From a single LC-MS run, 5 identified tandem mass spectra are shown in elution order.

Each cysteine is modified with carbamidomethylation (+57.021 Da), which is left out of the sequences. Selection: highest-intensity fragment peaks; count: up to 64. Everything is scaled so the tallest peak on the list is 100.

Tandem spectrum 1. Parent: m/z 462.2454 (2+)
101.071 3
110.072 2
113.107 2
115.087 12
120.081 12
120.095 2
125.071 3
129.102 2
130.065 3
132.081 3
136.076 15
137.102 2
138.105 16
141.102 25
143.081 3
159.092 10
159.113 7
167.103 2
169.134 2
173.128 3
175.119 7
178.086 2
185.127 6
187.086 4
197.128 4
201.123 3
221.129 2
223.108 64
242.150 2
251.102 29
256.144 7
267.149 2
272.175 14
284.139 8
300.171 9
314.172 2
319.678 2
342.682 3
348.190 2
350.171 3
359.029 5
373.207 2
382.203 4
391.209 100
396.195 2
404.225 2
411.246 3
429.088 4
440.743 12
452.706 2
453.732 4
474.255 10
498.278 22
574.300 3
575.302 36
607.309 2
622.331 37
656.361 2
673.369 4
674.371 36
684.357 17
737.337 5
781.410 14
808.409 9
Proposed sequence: [Carbamyl]-VPWSHVR [0.98]
PTMs: carbamylation on the N-terminus | Formula: C42H62N14O10 | Calculated monoisotopic mass: 922.4773 Da
Peaks accounted for:
- 391.209: y6 2+
- 498.278: y4
- 684.357: y5
- 781.410: y6
- 115.087: a1
- 159.092: imm. W
- 175.119: y1
- 382.203: y6-H2O 2+
- 453.732: precursor-NH3 2+
- 342.682: y5 2+
- 143.081: b1
- 411.246: y3
- 110.072: imm. H

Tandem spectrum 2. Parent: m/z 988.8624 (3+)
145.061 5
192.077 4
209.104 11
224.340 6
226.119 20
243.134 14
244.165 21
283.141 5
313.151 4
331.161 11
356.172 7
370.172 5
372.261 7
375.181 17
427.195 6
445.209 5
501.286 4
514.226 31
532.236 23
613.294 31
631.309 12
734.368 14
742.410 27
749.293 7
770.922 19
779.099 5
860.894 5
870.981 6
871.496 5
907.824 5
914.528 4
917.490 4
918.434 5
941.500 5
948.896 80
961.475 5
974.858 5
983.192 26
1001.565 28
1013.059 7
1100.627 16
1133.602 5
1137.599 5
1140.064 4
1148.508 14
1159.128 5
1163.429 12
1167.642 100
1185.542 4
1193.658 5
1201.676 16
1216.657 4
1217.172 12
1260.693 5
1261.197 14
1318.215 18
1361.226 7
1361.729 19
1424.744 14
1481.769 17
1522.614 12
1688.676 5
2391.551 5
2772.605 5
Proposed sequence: [Carbamyl]-TVSNSVPGRPVSSLGPGQTVSSSGPTIKPK [0.99]
PTMs: carbamylation on the N-terminus | Formula: C126H214N38O44 | Calculated monoisotopic mass: 2963.5676 Da
Peaks accounted for:
- 1167.642: y24 2+
- 514.226: b5-H2O
- 613.294: b6-H2O
- 1001.565: y10
- 742.410: y15 2+
- 983.192: precursor-NH3 3+
- 532.236: b5
- 244.165: y2
- 226.119: b2-H2O
- 770.922: y16 2+
- 1361.729: b28 2+ isotope
- 1481.769: b15
- 1100.627: y11
- 1201.676: y12
- 1424.744: b14
- 1261.197: y26 2+ isotope
- 1217.172: y25 2+
- 631.309: b6
- 331.161: b3
- 1361.226: b28 2+
- 372.261: y3
- 427.195: b4-H2O
- 870.981: y18 2+
- 1137.599: b11
- 145.061: b1
- 1260.693: y26 2+
- 1159.128: y24-NH3 2+
- 445.209: b4
- 283.141: internal PGQ
- 907.824: y28 3+
- 914.528: y9
- 501.286: y10 2+
- 313.151: b3-H2O

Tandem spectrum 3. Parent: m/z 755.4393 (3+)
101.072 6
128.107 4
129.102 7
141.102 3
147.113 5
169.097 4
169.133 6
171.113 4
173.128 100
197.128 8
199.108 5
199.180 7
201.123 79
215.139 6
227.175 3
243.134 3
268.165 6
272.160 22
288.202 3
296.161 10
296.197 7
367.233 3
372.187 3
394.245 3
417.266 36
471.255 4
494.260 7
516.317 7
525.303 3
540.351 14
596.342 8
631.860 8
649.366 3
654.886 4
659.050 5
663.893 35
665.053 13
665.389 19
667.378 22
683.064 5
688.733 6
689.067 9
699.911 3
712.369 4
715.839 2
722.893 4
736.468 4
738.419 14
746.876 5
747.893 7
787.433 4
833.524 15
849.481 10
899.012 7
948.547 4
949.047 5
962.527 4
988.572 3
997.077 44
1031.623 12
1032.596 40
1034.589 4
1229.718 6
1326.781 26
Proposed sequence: TVAPVVTQAAPPTPTPPVPPAKK [0.99]
PTMs: none | Formula: C105H174N26O29 | Calculated monoisotopic mass: 2263.2940 Da
Peaks accounted for:
- 173.128: a2
- 201.123: b2
- 997.077: y20 2+
- 1032.596: y21 2+
- 417.266: y8 2+
- 663.893: y13 2+
- 1326.781: y13
- 272.160: b3
- 665.389: y20 3+ isotope
- 833.524: y8
- 540.351: y5
- 665.053: y20 3+
- 1031.623: y10
- 296.161: internal PPT
- 849.481: y17 2+
- 689.067: y21 3+ isotope
- 197.128: internal PV
- 596.342: internal PVVTQA
- 516.317: y10 2+
- 494.260: internal PPTPT
- 129.102: y1-H2O
- 899.012: y18 2+
- 296.197: internal PVV
- 688.733: y21 3+
- 101.072: imm. Q
- 169.133: internal PV-CO
- 268.165: internal VAP
- 1229.718: y12
- 147.113: y1
- 949.047: y19 2+ isotope
- 199.108: internal PT
- 171.113: internal VA
- 736.468: y7
- 169.097: internal AP
- 948.547: y19 2+
- 654.886: y13-H2O 2+
- 372.187: internal TQAA
- 367.233: internal VAPV
- 141.102: internal AP-CO
- 394.245: internal PPAK
- 525.303: internal PVVTQ
- 988.572: y20-NH3 2+

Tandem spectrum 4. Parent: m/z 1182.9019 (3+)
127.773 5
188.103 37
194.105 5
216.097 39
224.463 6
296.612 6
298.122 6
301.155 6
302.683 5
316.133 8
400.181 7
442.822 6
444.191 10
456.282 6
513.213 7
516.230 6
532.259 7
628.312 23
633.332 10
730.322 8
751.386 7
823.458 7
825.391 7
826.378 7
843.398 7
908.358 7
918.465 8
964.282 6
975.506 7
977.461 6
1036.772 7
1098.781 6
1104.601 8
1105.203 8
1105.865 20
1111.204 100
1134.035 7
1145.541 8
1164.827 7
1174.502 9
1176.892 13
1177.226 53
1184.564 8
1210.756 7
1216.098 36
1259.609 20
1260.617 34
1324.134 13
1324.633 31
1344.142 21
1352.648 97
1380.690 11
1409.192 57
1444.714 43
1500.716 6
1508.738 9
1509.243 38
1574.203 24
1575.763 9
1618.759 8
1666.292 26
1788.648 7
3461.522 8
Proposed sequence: NTPSMQALGESPESSSSELLNLGEGLGLDSNREK [0.90]
PTMs: none | Formula: C145H240N42O59S | Calculated monoisotopic mass: 3545.6791 Da
Peaks accounted for:
- 1111.204: y32 3+
- 1352.648: y26 2+
- 1409.192: y27 2+
- 1177.226: precursor-NH3 3+
- 1444.714: y28 2+
- 216.097: b2
- 188.103: a2
- 1216.098: y23 2+
- 1324.633: y25 2+ isotope
- 1666.292: y32 2+
- 628.312: internal PSMQAL
- 1344.142: y26-NH3 2+
- 1259.609: y24 2+
- 1176.892: precursor-H2O 3+
- 1324.134: y25 2+
- 444.191: internal PSMQ
- 633.332: y5
- 1508.738: y29 2+
- 918.465: y8
- 730.322: b7
- 316.133: internal PSM
- 826.378: b8-NH3
- 513.213: b5-H2O
- 843.398: b8
- 400.181: b4
- 825.391: b8-H2O
- 751.386: y14 2+
- 298.122: internal PSM-H2O

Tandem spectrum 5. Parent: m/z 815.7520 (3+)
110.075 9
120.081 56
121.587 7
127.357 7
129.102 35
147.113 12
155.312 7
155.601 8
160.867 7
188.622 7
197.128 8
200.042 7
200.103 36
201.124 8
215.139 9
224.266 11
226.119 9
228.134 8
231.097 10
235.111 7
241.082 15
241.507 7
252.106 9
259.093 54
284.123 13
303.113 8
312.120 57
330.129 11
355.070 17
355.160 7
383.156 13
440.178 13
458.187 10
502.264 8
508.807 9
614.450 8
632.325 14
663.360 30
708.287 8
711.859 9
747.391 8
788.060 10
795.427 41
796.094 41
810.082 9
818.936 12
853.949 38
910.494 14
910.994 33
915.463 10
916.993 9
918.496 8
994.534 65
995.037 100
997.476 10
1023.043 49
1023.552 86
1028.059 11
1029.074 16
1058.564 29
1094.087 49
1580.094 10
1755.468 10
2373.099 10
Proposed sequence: EEAAGPALALSLIERYEPSETAK [0.90]
PTMs: none | Formula: C107H173N27O38 | Calculated monoisotopic mass: 2444.2435 Da
Peaks accounted for:
- 995.037: y18 2+ isotope
- 1023.552: y19 2+ isotope
- 994.534: y18 2+
- 312.120: b3-H2O
- 259.093: b2
- 1094.087: y21 2+
- 1023.043: y19 2+
- 853.949: y15 2+
- 200.103: internal AAG
- 129.102: y1-H2O
- 1058.564: y20 2+
- 241.082: b2-H2O
- 910.494: y16 2+
- 632.325: y6
- 383.156: b4-H2O
- 440.178: b5-H2O
- 147.113: y1
- 330.129: b3
- 458.187: b5
- 231.097: a2
- 810.082: precursor-NH3 3+
- 226.119: internal AGP
- 201.124: y2-NH3

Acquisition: The sample is from Homo sapiens. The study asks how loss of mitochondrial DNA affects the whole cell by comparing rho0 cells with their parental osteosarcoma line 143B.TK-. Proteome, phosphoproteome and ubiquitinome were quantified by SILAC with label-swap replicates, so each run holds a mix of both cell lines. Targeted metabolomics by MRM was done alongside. Sample conditions: material: cells; strain: 143B.TK- and its rho0 derivative (mixed); method: SILAC labelling, Q Exactive; silac mix: rho0 cells versus parental 143B.TK- cells. Peptides were produced with trypsin as the protease. Fragmentation was done with HCD.